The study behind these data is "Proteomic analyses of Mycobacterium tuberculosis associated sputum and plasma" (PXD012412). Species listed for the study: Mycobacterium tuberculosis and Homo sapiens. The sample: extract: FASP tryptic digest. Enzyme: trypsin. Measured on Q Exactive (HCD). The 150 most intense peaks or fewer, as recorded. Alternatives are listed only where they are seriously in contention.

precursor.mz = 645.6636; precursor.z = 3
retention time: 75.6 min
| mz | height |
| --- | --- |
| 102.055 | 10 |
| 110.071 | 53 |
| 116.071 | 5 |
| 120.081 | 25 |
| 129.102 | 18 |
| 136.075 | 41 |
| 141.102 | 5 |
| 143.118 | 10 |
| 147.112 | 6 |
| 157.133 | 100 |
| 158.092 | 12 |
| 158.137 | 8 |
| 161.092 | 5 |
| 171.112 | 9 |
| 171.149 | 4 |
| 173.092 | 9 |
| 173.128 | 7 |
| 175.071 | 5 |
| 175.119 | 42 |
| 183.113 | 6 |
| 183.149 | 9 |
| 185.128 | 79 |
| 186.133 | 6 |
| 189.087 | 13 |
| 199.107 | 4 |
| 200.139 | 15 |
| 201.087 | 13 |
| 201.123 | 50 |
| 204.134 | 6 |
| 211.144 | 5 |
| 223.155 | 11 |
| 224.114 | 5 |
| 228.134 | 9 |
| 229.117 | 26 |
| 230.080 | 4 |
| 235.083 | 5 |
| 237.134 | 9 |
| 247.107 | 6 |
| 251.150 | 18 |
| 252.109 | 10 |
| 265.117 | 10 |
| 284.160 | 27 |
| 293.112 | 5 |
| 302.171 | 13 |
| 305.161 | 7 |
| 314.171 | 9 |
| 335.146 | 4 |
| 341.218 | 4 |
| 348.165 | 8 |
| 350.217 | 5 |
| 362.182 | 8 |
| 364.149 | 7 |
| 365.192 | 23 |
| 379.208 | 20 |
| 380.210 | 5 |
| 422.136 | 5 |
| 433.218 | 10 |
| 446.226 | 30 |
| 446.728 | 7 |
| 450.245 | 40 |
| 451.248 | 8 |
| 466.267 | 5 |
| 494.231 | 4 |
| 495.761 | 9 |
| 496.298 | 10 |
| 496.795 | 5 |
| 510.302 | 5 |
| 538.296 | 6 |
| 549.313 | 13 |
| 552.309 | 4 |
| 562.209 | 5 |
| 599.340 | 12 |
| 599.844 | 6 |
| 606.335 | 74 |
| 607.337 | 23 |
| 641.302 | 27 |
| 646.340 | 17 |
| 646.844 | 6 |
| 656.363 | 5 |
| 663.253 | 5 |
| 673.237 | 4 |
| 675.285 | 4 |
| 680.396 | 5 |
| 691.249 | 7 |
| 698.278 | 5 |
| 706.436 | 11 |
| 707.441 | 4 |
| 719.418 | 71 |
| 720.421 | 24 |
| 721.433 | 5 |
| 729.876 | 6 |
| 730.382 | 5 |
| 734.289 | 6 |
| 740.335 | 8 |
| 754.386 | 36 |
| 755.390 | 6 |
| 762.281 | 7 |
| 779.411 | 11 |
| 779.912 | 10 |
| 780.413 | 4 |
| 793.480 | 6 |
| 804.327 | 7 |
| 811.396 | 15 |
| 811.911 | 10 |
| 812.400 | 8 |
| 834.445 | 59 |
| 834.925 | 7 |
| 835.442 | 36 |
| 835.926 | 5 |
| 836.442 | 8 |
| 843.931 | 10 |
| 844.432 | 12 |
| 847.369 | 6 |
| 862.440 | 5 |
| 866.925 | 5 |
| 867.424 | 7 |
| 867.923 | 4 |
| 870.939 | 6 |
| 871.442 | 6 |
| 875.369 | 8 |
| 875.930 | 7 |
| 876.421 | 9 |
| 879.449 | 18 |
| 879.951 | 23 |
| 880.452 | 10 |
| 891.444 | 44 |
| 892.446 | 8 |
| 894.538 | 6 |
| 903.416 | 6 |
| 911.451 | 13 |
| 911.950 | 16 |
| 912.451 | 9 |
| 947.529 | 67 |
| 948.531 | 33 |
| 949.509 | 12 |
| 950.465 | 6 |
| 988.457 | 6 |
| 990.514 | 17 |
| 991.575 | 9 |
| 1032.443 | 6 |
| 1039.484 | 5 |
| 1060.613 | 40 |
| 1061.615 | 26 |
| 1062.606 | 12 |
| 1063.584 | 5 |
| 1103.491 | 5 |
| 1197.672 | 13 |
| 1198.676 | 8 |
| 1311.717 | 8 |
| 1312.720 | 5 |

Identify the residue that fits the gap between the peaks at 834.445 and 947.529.
Gap: 113.084 | Match: leucine or isoleucine (L/I) | Residue mass: 113.084

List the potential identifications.
1. IAEYM[Oxidation]NHLIDIGVAGFR | very strong, 99%

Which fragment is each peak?
102.055 imm(E) | 110.071 imm(H) | 120.081 imm(F) | 136.075 imm(Y) | 143.118 int(IG-CO) | 157.133 a2 | 158.092 y1-NH3 | 158.137 a2+i | 171.112 int(IG) | 173.092 int(AE-CO) | 175.119 y1 | 185.128 b2 | 186.133 b2+i | 201.087 int(AE) | 223.155 int(HL-CO) | 224.114 int(NH-CO) | 228.134 int(GVA) | 251.150 int(HL) | 252.109 int(NH) | 265.117 int(EY-CO) | 293.112 int(EY) | 305.161 y2-NH3 | 314.171 b3 | 341.218 int(IGVA) | 362.182 y3-NH3 | 364.149 int(AEY) | 365.192 int(NHL) | 379.208 y3 | 380.210 y3+i | 433.218 y4-NH3 | 450.245 y4 | 451.248 y4+i | 549.313 y5 | 562.209 int(YM[Oxidation]NH) | 599.340 y11²⁺ | 599.844 y11²⁺+i | 606.335 y6 | 607.337 y6+i | 656.363 y12²⁺ | 719.418 y7 | 720.421 y7+i | 729.876 y13²⁺ | 730.382 y13²⁺+i | 834.445 y8 | 835.442 y8+i | 836.442 y8+2i | 843.931 y15-CH4SO²⁺ | 844.432 y15-CH4SO²⁺+i | 847.369 a7 | 866.925 y15-H2O²⁺ | 867.424 y15-NH3²⁺ | 867.923 y15-NH3²⁺+i | 875.369 b7 | 875.930 y15²⁺ | 879.449 y16-CH4SO²⁺ | 879.951 y16-CH4SO²⁺+i | 880.452 y16-CH4SO²⁺+2i | 911.451 y16²⁺ | 911.950 y16²⁺+i | 912.451 y16²⁺+2i | 947.529 y9 | 948.531 y9+i | 988.457 b8 | 1060.613 y10 | 1061.615 y10+i | 1197.672 y11 | 1198.676 y11+i | 1311.717 y12 | 1312.720 y12+i
Apparently also in the isolation window: DIAPTLTLYVGK (2+, m/z 645.87): 147.112 y1 | 204.134 y2 | 229.117 b2 | 466.267 y4 | 680.396 y6 | 793.480 y7 | 991.575 y9